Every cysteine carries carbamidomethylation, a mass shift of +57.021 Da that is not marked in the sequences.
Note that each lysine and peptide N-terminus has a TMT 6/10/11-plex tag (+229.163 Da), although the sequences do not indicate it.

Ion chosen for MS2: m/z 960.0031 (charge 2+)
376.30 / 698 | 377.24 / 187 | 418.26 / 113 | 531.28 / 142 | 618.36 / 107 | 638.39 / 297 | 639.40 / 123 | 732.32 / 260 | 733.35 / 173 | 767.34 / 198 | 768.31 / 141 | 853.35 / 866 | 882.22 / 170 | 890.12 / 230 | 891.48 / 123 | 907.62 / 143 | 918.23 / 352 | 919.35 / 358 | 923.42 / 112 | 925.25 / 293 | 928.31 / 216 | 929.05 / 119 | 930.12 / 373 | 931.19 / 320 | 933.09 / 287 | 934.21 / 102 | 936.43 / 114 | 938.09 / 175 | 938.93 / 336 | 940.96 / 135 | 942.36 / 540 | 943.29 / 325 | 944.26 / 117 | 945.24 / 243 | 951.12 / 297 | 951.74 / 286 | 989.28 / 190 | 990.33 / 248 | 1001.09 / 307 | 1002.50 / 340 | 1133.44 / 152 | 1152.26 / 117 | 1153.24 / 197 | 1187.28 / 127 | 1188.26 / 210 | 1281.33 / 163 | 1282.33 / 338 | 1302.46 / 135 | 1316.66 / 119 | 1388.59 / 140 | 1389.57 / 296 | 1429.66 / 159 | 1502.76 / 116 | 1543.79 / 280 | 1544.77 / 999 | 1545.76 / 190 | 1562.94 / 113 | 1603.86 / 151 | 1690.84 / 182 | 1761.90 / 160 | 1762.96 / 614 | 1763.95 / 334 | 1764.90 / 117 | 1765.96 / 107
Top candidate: STLSNWAYEFDK
Confidence: 0.99
Next best: -
Chemical formula: C83[13C]8H133N17[15N]2O26; Bonds covered: 9 of 11; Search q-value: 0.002; Protein: SWI/SNF-related matrix-associated actin-dependent regulator of chromatin subfamily A member 4 (SMARCA4, P51532); Position in protein: 813-824; Taxon: Homo sapiens; Peptide ends: one end was not made by the enzyme
Fragment assignments: 376.30 y1; 377.24 y1 M+1; 418.26 b2; 531.28 b3; 618.36 b4; 638.39 y3; 639.40 y3 M+1; 732.32 b5; 767.34 y4; 918.23 b6; 930.12 y5; 951.12 precursor-H2O²⁺; 951.74 precursor-NH3²⁺; 989.28 b7; 1001.09 y6; 1187.28 y7; 1388.59 y9; 1543.79 b11

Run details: The sample analysed here came from Homo sapiens. Sample details: run type: fraction series; material: hiPSC-derived pancreatic endocrine cells and adult pancreatic islets (mixed in TMT pool); extract: basic pH reversed-phase peptide fraction. Protein digestion was performed with trypsin. How were the spectra acquired? On Orbitrap Fusion, using CID. Fragment masses are of low resolution, good to about 0.5 m/z.